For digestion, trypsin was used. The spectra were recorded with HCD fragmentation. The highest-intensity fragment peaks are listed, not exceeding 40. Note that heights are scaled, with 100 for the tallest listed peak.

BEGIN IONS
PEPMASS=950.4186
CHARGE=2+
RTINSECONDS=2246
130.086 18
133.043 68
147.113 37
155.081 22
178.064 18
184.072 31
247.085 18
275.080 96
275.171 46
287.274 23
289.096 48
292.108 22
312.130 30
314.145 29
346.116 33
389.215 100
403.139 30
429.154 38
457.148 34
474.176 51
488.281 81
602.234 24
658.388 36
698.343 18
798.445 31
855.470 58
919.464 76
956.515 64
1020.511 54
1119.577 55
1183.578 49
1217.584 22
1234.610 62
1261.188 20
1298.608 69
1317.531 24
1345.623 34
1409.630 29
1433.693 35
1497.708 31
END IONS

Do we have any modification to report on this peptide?
Yes - carbamidomethylation on C3 and oxidation on M12.

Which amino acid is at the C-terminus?
Lysine (K)

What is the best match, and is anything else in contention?
- GGC(cam)QAQDYTGGM(ox)GIVNGAK 99%

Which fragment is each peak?
mz,ion
130.086,y1-NH3
133.043,immonium C(cam)
147.113,y1
247.085,a3
275.080,b3
275.171,y3
289.096,internal C(cam)Q
346.116,internal GC(cam)Q
389.215,y4
403.139,b4
457.148,b5-NH3
474.176,b5
488.281,y5
602.234,b6
658.388,y7
798.445,y9-CH4SO
855.470,y10-CH4SO
919.464,y10
956.515,y11-CH4SO
1020.511,y11
1119.577,y12-CH4SO
1183.578,y12
1234.610,y13-CH4SO
1298.608,y13
1409.630,y14-NH3
1433.693,y15-CH4SO
1497.708,y15

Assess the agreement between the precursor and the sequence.
The computed m/z is 950.4198; the error is therefore -1.3 ppm.